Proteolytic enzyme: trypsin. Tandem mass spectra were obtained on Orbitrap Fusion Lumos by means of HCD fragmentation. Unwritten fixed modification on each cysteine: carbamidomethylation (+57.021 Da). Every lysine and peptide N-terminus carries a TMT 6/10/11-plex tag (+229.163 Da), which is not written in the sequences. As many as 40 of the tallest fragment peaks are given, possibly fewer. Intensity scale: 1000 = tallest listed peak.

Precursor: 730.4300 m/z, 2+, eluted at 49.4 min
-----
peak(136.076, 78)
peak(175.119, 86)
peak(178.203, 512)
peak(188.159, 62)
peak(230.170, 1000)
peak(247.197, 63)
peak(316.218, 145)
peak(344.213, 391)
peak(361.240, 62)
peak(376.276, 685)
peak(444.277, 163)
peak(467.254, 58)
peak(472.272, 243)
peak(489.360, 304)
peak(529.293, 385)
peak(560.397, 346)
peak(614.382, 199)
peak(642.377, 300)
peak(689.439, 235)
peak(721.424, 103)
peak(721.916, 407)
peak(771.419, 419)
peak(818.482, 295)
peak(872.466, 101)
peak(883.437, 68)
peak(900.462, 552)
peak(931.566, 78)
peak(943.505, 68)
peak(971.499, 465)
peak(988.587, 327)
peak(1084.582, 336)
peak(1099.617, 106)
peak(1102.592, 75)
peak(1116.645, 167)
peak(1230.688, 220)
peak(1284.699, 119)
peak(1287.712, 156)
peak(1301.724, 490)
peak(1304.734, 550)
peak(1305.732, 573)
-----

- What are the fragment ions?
  y1 (376.276), y2 (489.360), y3 (560.397), y4 (689.439), y5 (818.482), y6 (931.566), y7 (988.587), y8 (1116.645), b1 (344.213), b2 (472.272), b3 (529.293), b4 (642.377), b5 (771.419), b6 (900.462), b7 (971.499), b8 (1084.582), y8-NH3 (1099.617), b6-NH3 (883.437), a1 (316.218), a2 (444.277), a4 (614.382), a6 (872.466), a7 (943.505), prec-H2O++ (721.424), prec-NH3++ (721.916), cleaved tag (230.170)

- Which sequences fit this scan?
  {"NQGIEEALK": "99%"}

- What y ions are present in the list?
  y1, y2, y3, y4, y5, y6, y7 and y8.

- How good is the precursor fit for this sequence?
  Compared with the calculated m/z (730.4297), the error amounts to +0.5 ppm.